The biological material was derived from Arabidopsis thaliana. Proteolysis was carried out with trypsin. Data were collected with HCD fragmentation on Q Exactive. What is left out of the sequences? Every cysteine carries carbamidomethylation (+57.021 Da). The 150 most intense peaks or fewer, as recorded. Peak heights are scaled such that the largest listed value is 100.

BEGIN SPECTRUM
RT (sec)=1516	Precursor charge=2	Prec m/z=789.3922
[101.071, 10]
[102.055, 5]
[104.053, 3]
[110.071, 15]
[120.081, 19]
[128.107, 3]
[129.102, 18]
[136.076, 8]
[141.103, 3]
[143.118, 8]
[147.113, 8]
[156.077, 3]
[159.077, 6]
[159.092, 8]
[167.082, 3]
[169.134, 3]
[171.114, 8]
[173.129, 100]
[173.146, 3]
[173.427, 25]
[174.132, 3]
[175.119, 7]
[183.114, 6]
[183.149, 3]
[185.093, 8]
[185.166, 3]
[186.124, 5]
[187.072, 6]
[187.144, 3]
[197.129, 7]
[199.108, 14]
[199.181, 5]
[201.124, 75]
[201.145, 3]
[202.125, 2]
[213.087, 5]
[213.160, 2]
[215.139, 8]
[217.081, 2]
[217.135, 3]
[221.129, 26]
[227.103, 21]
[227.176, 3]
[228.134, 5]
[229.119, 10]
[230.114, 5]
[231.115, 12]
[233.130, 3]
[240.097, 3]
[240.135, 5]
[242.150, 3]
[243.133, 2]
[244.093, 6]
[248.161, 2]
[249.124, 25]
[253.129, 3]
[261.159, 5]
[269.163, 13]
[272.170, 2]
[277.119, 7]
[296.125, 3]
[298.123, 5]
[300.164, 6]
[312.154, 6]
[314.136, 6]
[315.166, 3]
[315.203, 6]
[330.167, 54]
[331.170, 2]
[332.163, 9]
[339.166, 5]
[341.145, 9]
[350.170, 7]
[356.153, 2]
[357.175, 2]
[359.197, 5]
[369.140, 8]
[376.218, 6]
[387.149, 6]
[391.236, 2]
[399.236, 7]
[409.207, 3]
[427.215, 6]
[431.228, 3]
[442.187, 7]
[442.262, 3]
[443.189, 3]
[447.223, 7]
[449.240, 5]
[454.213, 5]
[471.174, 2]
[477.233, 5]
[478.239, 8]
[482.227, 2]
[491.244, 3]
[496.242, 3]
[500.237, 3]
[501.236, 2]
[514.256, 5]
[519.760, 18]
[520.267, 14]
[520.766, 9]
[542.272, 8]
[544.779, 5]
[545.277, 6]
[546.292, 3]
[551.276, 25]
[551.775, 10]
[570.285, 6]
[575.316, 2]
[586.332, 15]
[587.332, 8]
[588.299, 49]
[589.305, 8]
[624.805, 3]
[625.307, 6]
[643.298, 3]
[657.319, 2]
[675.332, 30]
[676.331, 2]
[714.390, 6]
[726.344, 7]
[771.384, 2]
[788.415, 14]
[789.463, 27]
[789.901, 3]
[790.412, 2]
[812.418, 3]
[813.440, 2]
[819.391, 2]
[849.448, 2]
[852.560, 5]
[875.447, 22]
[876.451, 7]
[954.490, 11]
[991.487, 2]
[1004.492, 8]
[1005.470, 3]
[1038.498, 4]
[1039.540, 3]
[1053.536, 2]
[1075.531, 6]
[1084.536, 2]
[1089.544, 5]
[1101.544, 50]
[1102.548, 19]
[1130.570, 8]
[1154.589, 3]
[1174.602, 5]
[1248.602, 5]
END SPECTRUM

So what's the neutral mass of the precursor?
The value is 1576.770 Da, the product of (m/z − 1.00728) and 2.

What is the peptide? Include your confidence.
1. TVEFPESLSPDQTK: 0.99

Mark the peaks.
immonium Q = 101.071; immonium E = 102.055; immonium F = 120.081; y(1)-H2O = 129.102; y(1) = 147.113; internal-SP-H2O = 167.082; a(2) = 173.129; a(2) iso1 = 174.132; b(2)-H2O = 183.114; internal-SP = 185.093; internal-PE-CO = 199.108; b(2) = 201.124; b(2) iso1 = 202.125; internal-PD = 213.087; internal-ES = 217.081; internal-PE = 227.103; internal-VE = 229.119; internal-QT = 230.114; internal-DQ = 244.093; y(2) = 248.161; internal-EF-CO = 249.124; internal-EF = 277.119; internal-PES-H2O = 296.125; b(3)-H2O = 312.154; internal-PES = 314.136; b(3) = 330.167; b(3) iso1 = 331.170; internal-PDQ = 341.145; y(3)-NH3 = 359.197; y(3) = 376.218; a(4) = 449.240; b(4) = 477.233; y(4) = 491.244; y(10)-H2O++ = 542.272; y(10)++ = 551.276; y(10)++ iso1 = 551.775; y(5)-H2O = 570.285; y(5) = 588.299; y(5) iso1 = 589.305; y(11)++ = 624.805; y(6)-H2O = 657.319; y(6) = 675.332; y(6) iso1 = 676.331; y(7)-NH3 = 771.384; y(8) = 875.447; y(8) iso1 = 876.451; y(9) = 1004.492; y(10) = 1101.544; y(10) iso1 = 1102.548; y(11) = 1248.602

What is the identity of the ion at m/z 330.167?
That peak, m/z 330.167, is b(3): the first 3 residues (TVE), charge 1+.

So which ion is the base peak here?
m/z 173.129 is identified as a(2), representing the first 2 residues (TV), charge 1+, minus CO.

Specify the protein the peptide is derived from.
Chaperone protein dnaJ 2 (ATJ2, P42825), residues 340 to 353.

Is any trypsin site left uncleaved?
No, none.